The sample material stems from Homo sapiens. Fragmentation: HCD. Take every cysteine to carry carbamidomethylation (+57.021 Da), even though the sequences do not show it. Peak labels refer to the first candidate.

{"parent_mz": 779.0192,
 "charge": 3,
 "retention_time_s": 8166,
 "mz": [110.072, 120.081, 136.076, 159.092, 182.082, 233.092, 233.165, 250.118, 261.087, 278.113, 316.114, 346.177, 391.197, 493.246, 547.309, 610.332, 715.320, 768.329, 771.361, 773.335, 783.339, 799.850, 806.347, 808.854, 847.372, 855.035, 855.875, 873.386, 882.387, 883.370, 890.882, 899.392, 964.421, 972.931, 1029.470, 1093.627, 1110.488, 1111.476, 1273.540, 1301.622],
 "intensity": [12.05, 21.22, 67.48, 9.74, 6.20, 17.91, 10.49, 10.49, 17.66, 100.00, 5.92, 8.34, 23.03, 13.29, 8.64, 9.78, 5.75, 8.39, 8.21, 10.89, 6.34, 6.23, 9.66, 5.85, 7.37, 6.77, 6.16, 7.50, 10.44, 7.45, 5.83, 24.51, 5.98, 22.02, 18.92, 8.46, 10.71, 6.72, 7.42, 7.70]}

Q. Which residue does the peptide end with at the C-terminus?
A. That is tyrosine (Y).

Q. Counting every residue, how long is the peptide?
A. It contains 21 residues.

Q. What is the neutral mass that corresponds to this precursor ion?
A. It is 2334.036 Da, since (m/z − 1.00728) × 3 gives that value.

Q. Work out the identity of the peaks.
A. 182.08 y1, 768.33 y7, 883.37 y8, 1110.49 y11, 1273.54 y12, 806.35 y15++, 855.88 y16++, 899.39 y17++, 972.93 y18++, 1029.47 y19++, 278.11 b2, 391.20 b3, 847.37 y16-NH3++, 890.88 y17-NH3++, 964.42 y18-NH3++, 261.09 b2-NH3, 250.12 a2, 773.34 parent-NH3+++, 110.07 immonium H, 120.08 immonium F, 136.08 immonium Y

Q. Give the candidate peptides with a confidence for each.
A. YNLFSVSNHYGGLDGGHYTAY, secure, 99%

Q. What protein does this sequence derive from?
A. Ubiquitin carboxyl-terminal hydrolase 8 (USP8, P40818), residues 1051 to 1071.

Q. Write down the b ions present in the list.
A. b2 and b3.